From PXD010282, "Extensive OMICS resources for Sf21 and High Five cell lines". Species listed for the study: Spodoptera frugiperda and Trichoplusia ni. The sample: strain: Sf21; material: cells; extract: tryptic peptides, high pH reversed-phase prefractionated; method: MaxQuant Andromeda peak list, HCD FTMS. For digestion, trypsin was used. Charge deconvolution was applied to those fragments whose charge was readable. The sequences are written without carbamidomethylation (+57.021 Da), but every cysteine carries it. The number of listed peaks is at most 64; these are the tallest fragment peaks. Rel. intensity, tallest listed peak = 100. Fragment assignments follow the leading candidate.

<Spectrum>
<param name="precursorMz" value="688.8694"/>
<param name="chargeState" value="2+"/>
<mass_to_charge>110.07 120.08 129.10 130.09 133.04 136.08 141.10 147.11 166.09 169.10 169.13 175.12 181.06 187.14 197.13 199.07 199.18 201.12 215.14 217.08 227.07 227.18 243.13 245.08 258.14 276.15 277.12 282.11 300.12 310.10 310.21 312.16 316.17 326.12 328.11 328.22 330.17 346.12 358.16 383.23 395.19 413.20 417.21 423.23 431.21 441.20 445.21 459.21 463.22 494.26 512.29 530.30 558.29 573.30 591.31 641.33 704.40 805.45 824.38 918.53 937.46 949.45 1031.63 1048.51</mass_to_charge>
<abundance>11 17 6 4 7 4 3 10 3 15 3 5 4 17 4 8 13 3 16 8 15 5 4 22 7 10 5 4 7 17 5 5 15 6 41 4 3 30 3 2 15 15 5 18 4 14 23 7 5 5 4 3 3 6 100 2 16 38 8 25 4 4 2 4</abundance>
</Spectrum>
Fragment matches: immonium F at 120.08 | y1-H2O at 129.10 | y1-NH3 at 130.09 | int PA-CO at 141.10 | y1 at 147.11 | int PA at 169.10 | int TL-CO at 187.14 | int TL-H2O at 197.13 | int LI-CO at 199.18 | int TL at 215.14 | a2 at 217.08 | b2-H2O at 227.07 | int LI at 227.18 | b2 at 245.08 | y2-H2O at 258.14 | y2 at 276.15 | int FE at 277.12 | int TLI-H2O at 310.21 | int DTL-H2O at 312.16 | int PAF at 316.17 | b3-H2O at 328.11 | int TLI at 328.22 | int DTL at 330.17 | b3 at 346.12 | int TLPA at 383.23 | y3 at 423.23 | a4 at 431.21 | b4-H2O at 441.20 | int PAFE at 445.21 | b4 at 459.21 | y4 at 494.26 | y5-H2O at 573.30 | y5 at 591.31 | y6 at 704.40 | y7 at 805.45 | y8 at 918.53
First choice: EDTLITLPAFEK (firm)
Mods: none; Calculated monoisotopic mass: 1375.7235 Da; Error: +0.5 ppm; Cleavages seen: 10 of 11; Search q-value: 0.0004; Observed mass: 1375.724 Da; Order not fixed by the main ion series: E1-D2